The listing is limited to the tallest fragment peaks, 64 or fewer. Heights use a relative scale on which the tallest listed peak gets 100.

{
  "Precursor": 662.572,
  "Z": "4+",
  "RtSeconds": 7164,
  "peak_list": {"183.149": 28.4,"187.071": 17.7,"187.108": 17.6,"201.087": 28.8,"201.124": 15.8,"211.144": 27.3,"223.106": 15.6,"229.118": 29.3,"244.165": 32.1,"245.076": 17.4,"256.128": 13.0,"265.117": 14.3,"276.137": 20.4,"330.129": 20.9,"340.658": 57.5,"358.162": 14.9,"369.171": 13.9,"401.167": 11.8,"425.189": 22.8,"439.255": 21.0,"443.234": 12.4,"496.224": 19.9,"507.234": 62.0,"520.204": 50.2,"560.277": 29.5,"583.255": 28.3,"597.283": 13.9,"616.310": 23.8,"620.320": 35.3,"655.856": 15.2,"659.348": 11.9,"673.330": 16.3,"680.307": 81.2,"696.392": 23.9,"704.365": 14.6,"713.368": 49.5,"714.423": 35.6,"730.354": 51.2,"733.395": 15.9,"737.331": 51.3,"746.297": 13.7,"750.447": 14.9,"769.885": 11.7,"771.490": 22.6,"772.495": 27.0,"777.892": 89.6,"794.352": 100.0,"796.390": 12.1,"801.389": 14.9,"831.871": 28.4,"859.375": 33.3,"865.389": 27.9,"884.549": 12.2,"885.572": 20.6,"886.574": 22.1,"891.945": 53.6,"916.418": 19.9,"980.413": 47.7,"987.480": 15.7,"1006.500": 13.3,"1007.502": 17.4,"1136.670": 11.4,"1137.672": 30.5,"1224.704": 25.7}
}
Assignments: 425.19 is y3 +MM(+15.99)K, 496.22 is y4 +A, 583.26 is y5 +S, 680.31 is y6 +P, 340.66 is y6^2+, 737.33 is y7 +G, 369.17 is y7^2+, 794.35 is y8 +G, 865.39 is y9 +A, 980.41 is y10 +D, 276.14 is b2 +M(+15.99)K, 520.20 is b4 +ED, 746.30 is b6 +PE, 859.38 is b7 +L, 987.48 is b8 +K, 655.86 is b11^2+ +PIL, 713.37 is b12^2+ +D, 777.89 is b13^2+ +E, 891.95 is b15^2+ +ID, 616.31 is y6-CH4SO, 673.33 is y7-CH4SO, 730.35 is y8-CH4SO, 801.39 is y9-CH4SO, 916.42 is y10-CH4SO, 1007.50 is y19-NH3^2+, 704.37 is b12-H2O^2+, 183.15 is int PI-CO, 187.07 is int DA, 201.12 is int LD-CO, 211.14 is int PI, 229.12 is int LD, 245.08 is int ED, 256.13 is int PSA, 358.16 is int LDE, 439.26 is int PILD
Proposed sequence: M(+15.99)KEDPELKPILDEIDAGGPSAMM(+15.99)K [60%]; else M(+15.99)KEDPELKPILDEIDAGGPSAM(+15.99)MK [40%]
Localization is not certain.
Measured neutral mass: 2646.259 Da

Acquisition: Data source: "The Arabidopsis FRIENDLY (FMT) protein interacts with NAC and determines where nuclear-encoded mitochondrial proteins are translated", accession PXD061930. The sample under study is from Arabidopsis thaliana. The study asks which proteins are near the Arabidopsis FRIENDLY (FMT) protein during translation, using TurboID proximity labelling. Seedlings expressing Turbo-FMT or the Turbo-YFP control were labelled with biotin, with or without prior cycloheximide to block translation. Biotinylated proteins were purified and identified by LC-MS/MS. Enzyme used for proteolysis: trypsin. Acquired on Q Exactive Plus.